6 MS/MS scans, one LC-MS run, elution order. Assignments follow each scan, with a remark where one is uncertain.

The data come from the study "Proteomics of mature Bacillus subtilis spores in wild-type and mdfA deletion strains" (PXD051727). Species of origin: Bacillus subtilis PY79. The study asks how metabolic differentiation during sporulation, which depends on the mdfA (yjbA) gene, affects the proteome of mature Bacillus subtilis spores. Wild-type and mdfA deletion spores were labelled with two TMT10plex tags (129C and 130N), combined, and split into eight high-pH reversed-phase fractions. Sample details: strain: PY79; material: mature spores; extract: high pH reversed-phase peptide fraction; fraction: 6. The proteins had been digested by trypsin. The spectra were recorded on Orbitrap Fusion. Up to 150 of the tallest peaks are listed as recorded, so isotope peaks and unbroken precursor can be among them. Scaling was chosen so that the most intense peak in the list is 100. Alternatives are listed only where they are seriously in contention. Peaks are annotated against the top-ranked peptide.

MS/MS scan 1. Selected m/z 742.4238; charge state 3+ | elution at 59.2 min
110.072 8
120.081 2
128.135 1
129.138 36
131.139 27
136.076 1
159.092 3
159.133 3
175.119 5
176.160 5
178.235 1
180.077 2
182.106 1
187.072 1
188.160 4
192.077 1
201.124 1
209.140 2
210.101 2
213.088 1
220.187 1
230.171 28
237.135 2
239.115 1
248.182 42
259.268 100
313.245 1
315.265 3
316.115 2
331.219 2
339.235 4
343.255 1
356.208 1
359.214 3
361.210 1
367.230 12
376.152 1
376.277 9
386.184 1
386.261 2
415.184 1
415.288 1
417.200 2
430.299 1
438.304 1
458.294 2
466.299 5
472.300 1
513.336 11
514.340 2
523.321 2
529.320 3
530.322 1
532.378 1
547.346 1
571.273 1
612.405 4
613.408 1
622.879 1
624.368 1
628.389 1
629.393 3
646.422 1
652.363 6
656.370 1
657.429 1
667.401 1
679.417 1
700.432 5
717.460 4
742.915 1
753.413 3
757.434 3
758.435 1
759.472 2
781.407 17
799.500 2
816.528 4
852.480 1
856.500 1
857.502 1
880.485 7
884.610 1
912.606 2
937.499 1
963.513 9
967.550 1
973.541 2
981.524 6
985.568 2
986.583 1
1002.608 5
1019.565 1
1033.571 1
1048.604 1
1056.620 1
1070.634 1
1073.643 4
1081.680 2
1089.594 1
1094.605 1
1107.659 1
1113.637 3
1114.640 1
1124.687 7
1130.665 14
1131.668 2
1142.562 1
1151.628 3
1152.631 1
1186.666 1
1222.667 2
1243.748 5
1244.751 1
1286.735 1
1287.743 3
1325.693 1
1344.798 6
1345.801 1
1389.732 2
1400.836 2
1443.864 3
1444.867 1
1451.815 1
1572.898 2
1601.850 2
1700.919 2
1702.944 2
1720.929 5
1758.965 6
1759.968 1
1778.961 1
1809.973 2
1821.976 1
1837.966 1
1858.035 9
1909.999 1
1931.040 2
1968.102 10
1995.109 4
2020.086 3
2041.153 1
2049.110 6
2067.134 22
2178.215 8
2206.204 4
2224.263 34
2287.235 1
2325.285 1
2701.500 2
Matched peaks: 175.119: y1 +R; 532.378: y2 +K[TMT6plex]; 646.422: y3 +N; 717.460: y4 +A; 816.528: y5 +V; 1002.608: y6 +W; 1073.643: y7 +A; 1130.665: y8 +G; 1243.748: y9 +I; 1344.798: y10 +T; 1443.864: y11 +V; 1572.898: y12 +E; 1758.965: y14 +GE; 1858.035: y15 +V; 367.230: b1 +[TMT6plex]-H; 466.299: b2 +V; 523.321: b3 +G; 652.363: b4 +E; 781.407: b5 +E; 981.524: b7 +VT; 1094.605: b8 +I; 1151.628: b9 +G; 1222.667: b10 +A; 629.393: y3-NH3; 700.432: y4-NH3; 799.500: y5-NH3; 1056.620: y7-NH3; 1113.637: y8-NH3; 963.513: b7-H2O; 339.235: a1; 438.304: a2; 624.368: a4; 753.413: a5; 2224.263: precursor; 316.115: internal GEE; 415.184: internal VGEE; 110.072: imm. H; 159.092: imm. W; 230.171: intact tag; 128.135: reporter; 129.138: reporter; 131.139: reporter; 1114.640: y8-NH3 13C; 1131.668: y8 13C; 1152.631: b9 13C; 1244.751: y9 13C; 1345.801: y10 13C; 1444.867: y11 13C; 1759.968: y14 13C
Shortlist:
#1 [TMT6plex]-HVGEEVTIGAWVANK[TMT6plex]R isolated at M+1, 99%

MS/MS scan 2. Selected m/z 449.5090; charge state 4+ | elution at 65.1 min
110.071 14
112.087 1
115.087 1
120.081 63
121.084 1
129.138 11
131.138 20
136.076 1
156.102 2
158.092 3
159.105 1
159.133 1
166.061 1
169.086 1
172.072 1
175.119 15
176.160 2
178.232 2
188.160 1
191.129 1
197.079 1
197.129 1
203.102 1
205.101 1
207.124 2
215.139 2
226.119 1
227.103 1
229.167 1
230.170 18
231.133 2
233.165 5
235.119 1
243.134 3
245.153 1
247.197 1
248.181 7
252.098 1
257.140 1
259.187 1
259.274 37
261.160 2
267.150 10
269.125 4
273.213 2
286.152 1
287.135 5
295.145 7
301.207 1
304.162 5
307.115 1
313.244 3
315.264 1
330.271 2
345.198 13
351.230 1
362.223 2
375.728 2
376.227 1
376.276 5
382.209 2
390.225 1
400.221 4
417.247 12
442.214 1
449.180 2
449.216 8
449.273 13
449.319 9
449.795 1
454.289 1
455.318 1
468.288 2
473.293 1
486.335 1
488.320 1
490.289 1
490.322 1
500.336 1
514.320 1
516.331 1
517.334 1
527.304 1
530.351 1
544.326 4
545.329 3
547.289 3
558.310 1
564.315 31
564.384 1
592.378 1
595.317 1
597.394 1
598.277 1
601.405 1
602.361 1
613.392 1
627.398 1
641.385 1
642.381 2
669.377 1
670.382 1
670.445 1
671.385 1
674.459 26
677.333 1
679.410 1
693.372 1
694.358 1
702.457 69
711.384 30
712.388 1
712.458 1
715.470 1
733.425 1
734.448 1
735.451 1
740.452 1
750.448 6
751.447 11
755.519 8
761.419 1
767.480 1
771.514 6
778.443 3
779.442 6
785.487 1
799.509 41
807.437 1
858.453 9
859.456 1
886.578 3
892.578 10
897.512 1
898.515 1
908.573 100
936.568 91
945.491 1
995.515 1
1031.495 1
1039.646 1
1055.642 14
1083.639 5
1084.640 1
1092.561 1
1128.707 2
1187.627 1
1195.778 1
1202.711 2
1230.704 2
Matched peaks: 175.119: y1 +R; 304.162: y2 +E; 417.247: y3 +L; 564.315: y4 +F; 711.384: y5 +F; 858.453: y6 +F; 995.515: y7 +H; 1092.561: y8 +P; 345.198: b1 +[TMT6plex]-D; 702.457: b2 +K[TMT6plex]; 799.509: b3 +P; 936.568: b4 +H; 1083.639: b5 +F; 1230.704: b6 +F; 158.092: y1-NH3; 286.152: y2-H2O; 287.135: y2-NH3; 400.221: y3-NH3; 547.289: y4-NH3; 693.372: y5-H2O; 694.358: y5-NH3; 674.459: a2; 771.514: a3; 908.573: a4; 1055.642: a5; 1202.711: a6; 897.512: precursor++; 207.124: internal PH-CO; 215.139: internal LE-CO; 233.165: internal FL-CO; 235.119: internal PH; 243.134: internal LE; 261.160: internal FL; 267.150: internal FF-CO; 295.145: internal FF; 442.214: internal FFF; 455.318: internal K[TMT6plex]P; 592.378: internal K[TMT6plex]PH; 110.071: imm. H; 112.087: imm. R-NH3; 120.081: imm. F; 230.170: intact tag; 129.138: reporter; 131.138: reporter; 121.084: imm. F 13C; 712.388: y5 13C; 859.456: y6 13C; 1084.640: b5 13C
Shortlist:
#1 [TMT6plex]-DK[TMT6plex]PHFFFLER isolated at M+1, 99%

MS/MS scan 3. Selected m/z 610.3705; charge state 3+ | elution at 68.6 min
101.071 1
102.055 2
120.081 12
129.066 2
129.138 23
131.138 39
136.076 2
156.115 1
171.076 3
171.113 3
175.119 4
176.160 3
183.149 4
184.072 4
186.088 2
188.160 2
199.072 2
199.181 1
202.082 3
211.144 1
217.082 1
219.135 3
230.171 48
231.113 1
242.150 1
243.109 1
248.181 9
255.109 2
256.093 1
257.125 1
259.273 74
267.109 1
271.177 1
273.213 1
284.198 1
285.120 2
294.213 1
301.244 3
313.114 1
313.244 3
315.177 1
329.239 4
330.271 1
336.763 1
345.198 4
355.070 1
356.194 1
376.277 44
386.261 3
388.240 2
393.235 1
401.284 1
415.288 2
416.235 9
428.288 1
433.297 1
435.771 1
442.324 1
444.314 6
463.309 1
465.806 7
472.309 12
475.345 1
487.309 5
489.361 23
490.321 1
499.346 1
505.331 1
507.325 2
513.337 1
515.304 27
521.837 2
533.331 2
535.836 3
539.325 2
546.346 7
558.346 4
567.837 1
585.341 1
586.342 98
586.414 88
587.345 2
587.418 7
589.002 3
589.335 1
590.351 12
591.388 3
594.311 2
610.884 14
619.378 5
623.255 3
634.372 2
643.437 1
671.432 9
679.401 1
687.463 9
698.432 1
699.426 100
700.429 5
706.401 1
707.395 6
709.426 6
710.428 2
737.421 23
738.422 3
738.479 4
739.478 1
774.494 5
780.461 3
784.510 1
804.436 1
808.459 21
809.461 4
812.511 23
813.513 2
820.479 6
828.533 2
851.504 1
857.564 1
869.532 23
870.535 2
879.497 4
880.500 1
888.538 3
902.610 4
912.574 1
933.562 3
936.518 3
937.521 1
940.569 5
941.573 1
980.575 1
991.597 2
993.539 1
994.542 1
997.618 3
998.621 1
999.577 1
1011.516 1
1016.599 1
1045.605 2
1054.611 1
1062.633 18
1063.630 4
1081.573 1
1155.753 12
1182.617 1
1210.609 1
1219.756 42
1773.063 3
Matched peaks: 376.277: y1 +K[TMT6plex]; 489.361: y2 +L; 586.414: y3 +P; 687.463: y4 +T; 774.494: y5 +S; 888.538: y6 +N; 1016.599: y8 +GA; 345.198: b1 +[TMT6plex]-D; 416.235: b2 +A; 515.304: b3 +V; 586.342: b4 +A; 699.426: b5 +I; 812.511: b6 +I; 869.532: b7 +G; 940.569: b8 +A; 1054.611: b9 +N; 435.771: y6-H2O++; 999.577: y8-NH3; 698.432: y12-NH3++; 388.240: a2; 487.309: a3; 558.346: a4; 671.432: a5; 784.510: a6; 912.574: a8; 101.071: internal GA-CO; 129.066: internal GA; 171.113: internal AV; 183.149: internal PL-CO; 184.072: internal NS-H2O; 186.088: internal AN; 202.082: internal NS; 211.144: internal PL; 242.150: internal AVA; 243.109: internal GAN; 284.198: internal VAI; 356.194: internal IGAN; 230.171: intact tag; 129.138: reporter; 131.138: reporter; 587.345: b4 13C; 587.418: y3 13C; 700.429: b5 13C; 813.513: b6 13C; 870.535: b7 13C; 941.573: b8 13C
Shortlist:
#1 [TMT6plex]-DAVAIIGANSTPLK[TMT6plex] isolated at M+1, 99%

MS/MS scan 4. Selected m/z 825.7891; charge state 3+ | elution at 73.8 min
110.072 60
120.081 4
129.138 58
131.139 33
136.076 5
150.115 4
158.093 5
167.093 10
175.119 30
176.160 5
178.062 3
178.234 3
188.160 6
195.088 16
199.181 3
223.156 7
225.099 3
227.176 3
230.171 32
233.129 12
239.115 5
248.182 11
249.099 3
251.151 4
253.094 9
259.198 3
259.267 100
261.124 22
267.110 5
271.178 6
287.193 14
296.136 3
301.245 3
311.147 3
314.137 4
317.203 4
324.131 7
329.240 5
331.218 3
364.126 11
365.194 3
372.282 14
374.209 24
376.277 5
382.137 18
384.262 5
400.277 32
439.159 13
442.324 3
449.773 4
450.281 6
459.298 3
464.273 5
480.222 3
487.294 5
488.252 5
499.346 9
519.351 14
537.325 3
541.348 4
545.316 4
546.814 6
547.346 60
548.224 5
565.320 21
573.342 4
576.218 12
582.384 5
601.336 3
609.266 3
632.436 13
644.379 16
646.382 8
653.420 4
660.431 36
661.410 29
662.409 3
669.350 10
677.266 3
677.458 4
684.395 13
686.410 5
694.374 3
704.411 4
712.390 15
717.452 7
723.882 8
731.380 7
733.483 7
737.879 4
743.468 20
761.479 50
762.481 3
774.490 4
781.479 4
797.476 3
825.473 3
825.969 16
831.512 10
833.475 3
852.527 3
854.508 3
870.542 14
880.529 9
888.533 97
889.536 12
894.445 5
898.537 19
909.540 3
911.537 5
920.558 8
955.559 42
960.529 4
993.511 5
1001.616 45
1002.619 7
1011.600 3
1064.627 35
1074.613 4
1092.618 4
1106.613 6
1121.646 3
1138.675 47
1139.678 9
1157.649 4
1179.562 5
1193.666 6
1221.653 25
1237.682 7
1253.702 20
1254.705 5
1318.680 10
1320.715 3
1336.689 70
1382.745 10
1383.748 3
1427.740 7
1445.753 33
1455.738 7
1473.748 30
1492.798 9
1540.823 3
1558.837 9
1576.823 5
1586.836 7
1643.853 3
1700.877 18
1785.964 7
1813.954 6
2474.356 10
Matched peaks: 175.119: y1 +R; 661.410: y5; 774.490: y6 +I; 831.512: y7 +G; 888.533: y8 +G; 1001.616: y9 +I; 1138.675: y10 +H; 1253.702: y11 +D; 1382.745: y12 +E; 1576.823: y14 +GH; 287.193: b1 +[TMT6plex]-G; 400.277: b2 +L; 547.346: b3 +F; 660.431: b4 +I; 761.479: b5 +T; 898.537: b6 +H; 449.773: b6++; 955.559: b7 +G; 1092.618: b8 +H; 546.814: b8++; 1221.653: b9 +E; 1336.689: b10 +D; 1473.748: b11 +H; 1586.836: b12 +I; 1643.853: b13 +G; 1700.877: b14 +G; 1813.954: b15 +I; 158.093: y1-NH3; 271.178: y2-NH3; 384.262: y3-NH3; 644.379: y5-NH3; 1121.646: y10-NH3; 743.468: b5-H2O; 880.529: b6-H2O; 1074.613: b8-H2O; 1318.680: b10-H2O; 1455.738: b11-H2O; 259.198: a1; 372.282: a2; 519.351: a3; 632.436: a4; 733.483: a5; 870.542: a6; 1064.627: a8; 1193.666: a9; 1445.753: a11; 1558.837: a12; 1785.964: a15; 1237.682: precursor++; 2474.356: precursor; 167.093: internal HG-CO; 195.088: internal HG; 199.181: internal LL-CO; 223.156: internal HI-CO; 225.099: internal DH-CO; 227.176: internal LL; 233.129: internal PY-CO; 239.115: internal TH; 249.099: internal HE-H2O; 251.151: internal HI; 253.094: internal DH; 261.124: internal PY; 267.110: internal HE; 296.136: internal THG; 324.131: internal GHE; 364.126: internal HED-H2O; 365.194: internal HIGG; 374.209: internal IPY; 382.137: internal HED; 439.159: internal GHED; 487.294: internal IPYL; 110.072: imm. H; 120.081: imm. F; 136.076: imm. Y; 230.171: intact tag; 129.138: reporter; 131.139: reporter; 662.409: y5 13C; 762.481: b5 13C; 889.536: y8 13C; 1002.619: y9 13C; 1139.678: y10 13C; 1254.705: y11 13C; 1383.748: y12 13C
Shortlist:
#1 [TMT6plex]-GLFITHGHEDHIGGIPYLLR isolated at M+1, 99%

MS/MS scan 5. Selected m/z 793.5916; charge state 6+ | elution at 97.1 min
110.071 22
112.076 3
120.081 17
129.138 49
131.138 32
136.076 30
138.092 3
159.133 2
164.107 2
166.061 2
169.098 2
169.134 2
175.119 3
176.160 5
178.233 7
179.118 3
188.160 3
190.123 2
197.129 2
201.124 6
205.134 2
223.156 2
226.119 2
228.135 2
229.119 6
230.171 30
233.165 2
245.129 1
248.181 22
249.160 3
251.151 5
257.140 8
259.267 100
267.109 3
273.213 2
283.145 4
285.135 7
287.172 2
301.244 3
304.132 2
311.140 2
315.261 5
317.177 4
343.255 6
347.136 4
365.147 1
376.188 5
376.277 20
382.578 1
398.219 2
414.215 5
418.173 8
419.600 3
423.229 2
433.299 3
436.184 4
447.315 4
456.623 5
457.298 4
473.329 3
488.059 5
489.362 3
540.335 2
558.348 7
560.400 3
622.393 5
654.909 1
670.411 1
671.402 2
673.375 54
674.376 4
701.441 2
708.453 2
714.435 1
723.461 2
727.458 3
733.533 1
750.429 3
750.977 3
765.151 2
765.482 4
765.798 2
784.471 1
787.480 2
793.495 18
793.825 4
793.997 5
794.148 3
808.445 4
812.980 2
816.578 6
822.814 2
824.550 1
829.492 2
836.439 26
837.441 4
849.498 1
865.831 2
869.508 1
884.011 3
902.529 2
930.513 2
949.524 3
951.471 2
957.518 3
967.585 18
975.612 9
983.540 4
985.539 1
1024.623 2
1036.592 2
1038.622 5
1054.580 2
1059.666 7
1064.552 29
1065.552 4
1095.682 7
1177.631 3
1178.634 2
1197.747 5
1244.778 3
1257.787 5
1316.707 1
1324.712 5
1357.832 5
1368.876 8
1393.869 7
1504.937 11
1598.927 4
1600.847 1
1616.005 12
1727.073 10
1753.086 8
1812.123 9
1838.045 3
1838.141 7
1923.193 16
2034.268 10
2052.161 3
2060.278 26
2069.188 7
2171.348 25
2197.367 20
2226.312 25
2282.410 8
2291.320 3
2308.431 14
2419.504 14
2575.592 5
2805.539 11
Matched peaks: 376.277: y1 +K[TMT6plex]; 733.533: y2 +K[TMT6plex]; 343.255: b1 +[TMT6plex]-L; 457.298: b2 +N; 558.348: b3 +T; 673.375: b4 +D; 836.439: b5 +Y; 949.524: b6 +I; 1064.552: b7 +D; 1177.631: b8 +L; 1324.712: b9 +F; 1600.847: b11 +YI; 816.578: y3-CH4SO; 1059.666: y5-CH4SO; 1357.832: y8-CH4SO; 2226.312: y14-CH4SO; 2805.539: y19-CH4SO; 540.335: b3-H2O; 315.261: a1; 808.445: a5; 376.188: internal DLF; 398.219: internal IHF; 414.215: internal YIH; 110.071: imm. H; 120.081: imm. F; 136.076: imm. Y; 230.171: intact tag; 129.138: reporter; 131.138: reporter; 674.376: b4 13C; 837.441: b5 13C; 1065.552: b7 13C; 1178.634: b8 13C
Shortlist:
#1 [TMT6plex]-LNTDYIDLFYIHFPDEHTPK[TMT6plex]DEAVNALNEM[Oxidation]K[TMT6plex]K[TMT6plex] isolated at M+3, 65%
#2 [TMT6plex]-LNTDYIDLFYIHFPDEHTPK[TMT6plex]DEAVNALN[Deamidated]EM[Oxidation]K[TMT6plex]K[TMT6plex] isolated at M+2, 5%
#3 [TMT6plex]-LNTDYIDLFYIHFPDEHTPK[TMT6plex]DEAVN[Deamidated]ALNEM[Oxidation]K[TMT6plex]K[TMT6plex] isolated at M+2, 5%

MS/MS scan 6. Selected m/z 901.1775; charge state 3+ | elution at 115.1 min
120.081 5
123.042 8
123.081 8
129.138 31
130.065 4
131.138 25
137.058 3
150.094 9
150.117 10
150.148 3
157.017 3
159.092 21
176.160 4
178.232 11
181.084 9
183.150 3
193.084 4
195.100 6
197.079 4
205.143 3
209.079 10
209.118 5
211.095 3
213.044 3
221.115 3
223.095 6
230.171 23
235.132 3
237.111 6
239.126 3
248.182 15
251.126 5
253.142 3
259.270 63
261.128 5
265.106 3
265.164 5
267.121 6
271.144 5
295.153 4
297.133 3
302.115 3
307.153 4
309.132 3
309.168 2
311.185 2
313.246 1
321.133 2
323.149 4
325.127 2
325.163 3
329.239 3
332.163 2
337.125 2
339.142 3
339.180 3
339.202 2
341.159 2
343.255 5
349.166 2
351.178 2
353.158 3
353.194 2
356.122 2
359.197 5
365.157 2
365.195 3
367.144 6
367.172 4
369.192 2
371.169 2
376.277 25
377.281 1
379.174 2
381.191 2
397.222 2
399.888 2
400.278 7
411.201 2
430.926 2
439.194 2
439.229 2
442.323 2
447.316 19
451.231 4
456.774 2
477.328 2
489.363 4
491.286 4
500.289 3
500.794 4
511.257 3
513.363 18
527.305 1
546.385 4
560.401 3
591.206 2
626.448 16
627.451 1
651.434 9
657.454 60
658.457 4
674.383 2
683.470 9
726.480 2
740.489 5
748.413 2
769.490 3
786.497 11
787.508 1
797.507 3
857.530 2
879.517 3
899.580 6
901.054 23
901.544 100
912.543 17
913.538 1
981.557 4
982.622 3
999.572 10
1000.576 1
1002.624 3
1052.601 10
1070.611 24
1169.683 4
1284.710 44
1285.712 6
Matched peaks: 376.277: y1 +K[TMT6plex]; 447.316: y2 +A; 560.401: y3 +I; 657.454: y4 +P; 786.497: y5 +E; 329.239: b1 +[TMT6plex]-V; 400.278: b2 +A; 513.363: b3 +I; 626.448: b4 +L; 683.470: b5 +G; 740.489: b6 +G; 797.507: b7 +G; 912.543: b8 +D; 999.572: b9 +S; 1070.611: b10 +A; 1169.683: b11 +V; 1284.710: b12 +D; 982.622: y7-CH4SO; 981.557: b9-H2O; 1052.601: b10-H2O; 879.517: precursor-CH4SO+++; 261.128: internal LM[Oxidation]; 302.115: internal DW; 332.163: internal ALM[Oxidation]; 159.092: imm. W; 230.171: intact tag; 129.138: reporter; 131.138: reporter; 377.281: y1 13C; 627.451: b4 13C; 658.457: y4 13C; 787.508: y5 13C; 913.538: b8 13C; 1000.576: b9 13C; 1285.712: b12 13C
Shortlist:
#1 [TMT6plex]-VAILGGGDSAVDWALM[Oxidation]LEPIAK[TMT6plex] isolated at M+1, 95%